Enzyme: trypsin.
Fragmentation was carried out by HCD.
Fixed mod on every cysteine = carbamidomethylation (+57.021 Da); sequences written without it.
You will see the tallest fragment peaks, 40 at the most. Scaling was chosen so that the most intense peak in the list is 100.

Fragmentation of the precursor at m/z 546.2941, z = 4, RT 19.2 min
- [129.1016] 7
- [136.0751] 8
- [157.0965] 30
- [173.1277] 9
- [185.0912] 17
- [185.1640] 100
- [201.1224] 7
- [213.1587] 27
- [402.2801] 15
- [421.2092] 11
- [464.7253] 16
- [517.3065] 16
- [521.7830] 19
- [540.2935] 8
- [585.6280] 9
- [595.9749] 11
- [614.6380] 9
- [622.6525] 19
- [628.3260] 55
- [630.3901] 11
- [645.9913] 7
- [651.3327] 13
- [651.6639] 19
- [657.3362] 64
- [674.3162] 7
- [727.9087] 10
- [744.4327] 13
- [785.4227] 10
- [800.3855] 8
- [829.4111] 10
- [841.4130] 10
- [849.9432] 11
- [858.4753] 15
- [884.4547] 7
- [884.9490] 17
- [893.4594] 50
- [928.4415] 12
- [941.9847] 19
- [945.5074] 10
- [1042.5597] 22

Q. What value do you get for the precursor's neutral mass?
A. It is 2181.147 Da, since (m/z − 1.00728) × 4 gives that value.

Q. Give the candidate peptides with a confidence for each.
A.
- VISPSEDRKQPSNNLDRVK, probability 0.99

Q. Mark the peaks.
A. 185.16 a2, 657.34 y17^3, 628.33 y16^3, 893.46 y15^2, 157.10 int. SP-CO, 213.16 b2, 1042.56 y9, 941.98 y16^2, 521.78 y9^2, 185.09 int. SP, 884.95 y15-NH3^2, 517.31 y4, 402.28 y3, 858.48 y7, 744.43 y6, 849.94 y14^2, 595.97 y15^3, 630.39 y5, 945.51 y8, 727.91 y12^2, 785.42 y13^2, 173.13 int. IS-CO, 129.10 y1-H2O, 201.12 int. IS

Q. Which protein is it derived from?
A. Protein kinase C alpha type (PRKCA, P17252), residues 317 to 335.

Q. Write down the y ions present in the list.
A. y3, y4, y5, y6, y7, y8, y9, y12, y13, y14, y15, y16 and y17.

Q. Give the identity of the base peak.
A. The ion a2 accounts for m/z 185.1640: the first 2 residues (VI), charge 1+, minus CO.

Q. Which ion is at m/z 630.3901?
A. m/z 630.3901 is due to y5, that is, the last 5 residues (LDRVK), charge 1+.